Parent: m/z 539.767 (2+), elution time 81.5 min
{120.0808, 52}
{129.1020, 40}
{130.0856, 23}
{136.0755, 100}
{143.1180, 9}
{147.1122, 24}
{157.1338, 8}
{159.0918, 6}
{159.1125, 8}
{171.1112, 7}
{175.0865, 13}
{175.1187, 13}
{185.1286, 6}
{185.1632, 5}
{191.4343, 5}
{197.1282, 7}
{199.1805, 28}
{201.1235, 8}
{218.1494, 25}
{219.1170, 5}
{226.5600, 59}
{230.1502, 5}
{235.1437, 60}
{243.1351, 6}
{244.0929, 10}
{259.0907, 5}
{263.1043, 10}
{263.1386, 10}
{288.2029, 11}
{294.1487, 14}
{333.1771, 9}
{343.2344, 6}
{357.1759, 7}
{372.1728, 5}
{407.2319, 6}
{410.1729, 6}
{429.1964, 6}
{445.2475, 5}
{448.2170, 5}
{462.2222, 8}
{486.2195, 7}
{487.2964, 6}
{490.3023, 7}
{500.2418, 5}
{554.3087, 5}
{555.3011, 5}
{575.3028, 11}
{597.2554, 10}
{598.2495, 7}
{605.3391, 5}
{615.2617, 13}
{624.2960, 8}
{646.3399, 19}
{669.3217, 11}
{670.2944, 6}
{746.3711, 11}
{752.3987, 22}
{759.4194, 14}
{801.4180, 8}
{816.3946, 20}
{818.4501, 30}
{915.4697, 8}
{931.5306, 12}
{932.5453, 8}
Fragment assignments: 147.11 y1 | 294.15 y2 | 407.23 y3 | 554.31 y4 | 669.32 y5 | 816.39 y6 | 263.14 b2 | 129.10 y1-H2O | 130.09 y1-NH3 | 230.15 y2-CH4SO | 343.23 y3-CH4SO | 490.30 y4-CH4SO | 752.40 y6-CH4SO | 235.14 a2 | 410.17 FDF internal | 120.08 immonium F | 136.08 immonium Y
Putative peptide: VYFDFLM(+15.99)K
Confidence in the match: very strong, 99%
Matched intensity: 46%
Bond coverage: 6 of 7
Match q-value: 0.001
Protein: Glycoside hydrolase (CBS1_09440, A0ABX5QUG4)
Neutral mass: 1077.519 Da
Order not shown by the fragments: V1-Y2

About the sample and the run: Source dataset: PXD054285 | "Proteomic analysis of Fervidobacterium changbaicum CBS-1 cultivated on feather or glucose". The sample comes from Fervidobacterium changbaicum. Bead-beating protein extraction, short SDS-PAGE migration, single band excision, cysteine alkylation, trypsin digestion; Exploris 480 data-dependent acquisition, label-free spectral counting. Conditions of this sample: strain: CBS-1; genome: CP026721. Proteins were digested with trypsin. Recorded on Orbitrap Exploris 480.